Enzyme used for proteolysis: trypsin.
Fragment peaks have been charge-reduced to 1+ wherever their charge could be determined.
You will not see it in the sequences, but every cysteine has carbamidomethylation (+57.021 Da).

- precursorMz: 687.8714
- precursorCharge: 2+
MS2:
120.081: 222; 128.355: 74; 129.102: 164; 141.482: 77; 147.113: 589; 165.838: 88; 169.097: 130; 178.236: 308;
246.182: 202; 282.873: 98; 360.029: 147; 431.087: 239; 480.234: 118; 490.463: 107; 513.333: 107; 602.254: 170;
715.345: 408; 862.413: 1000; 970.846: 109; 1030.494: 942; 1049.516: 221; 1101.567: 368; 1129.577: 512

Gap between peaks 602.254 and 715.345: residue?
A residue mass of 113.084, that of leucine or isoleucine (L/I), matches the observed gap of 113.091.

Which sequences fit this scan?
GRDASDLFPAVVK
How sure: secure, 99%
Other candidates: none in contention

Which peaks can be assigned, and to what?
862.413 = b8 | 1030.494 = b10 | 147.113 = y1 | 1129.577 = b11 | 715.345 = b7 | 1101.567 = a11 | 120.081 = imm(F) | 246.182 = y2 | 602.254 = b6 | 129.102 = y1-H2O | 169.097 = PA internal | 480.234 = b9++ | 513.333 = y5

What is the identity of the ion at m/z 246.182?
Peak m/z 246.182 -> y2: the last 2 residues (VK), charge 1+.

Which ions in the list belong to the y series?
y1, y2 and y5.

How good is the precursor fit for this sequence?
Calculated m/z: 687.8724; error: -1.5 ppm.

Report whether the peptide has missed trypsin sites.
Missed sites: 1, after R2.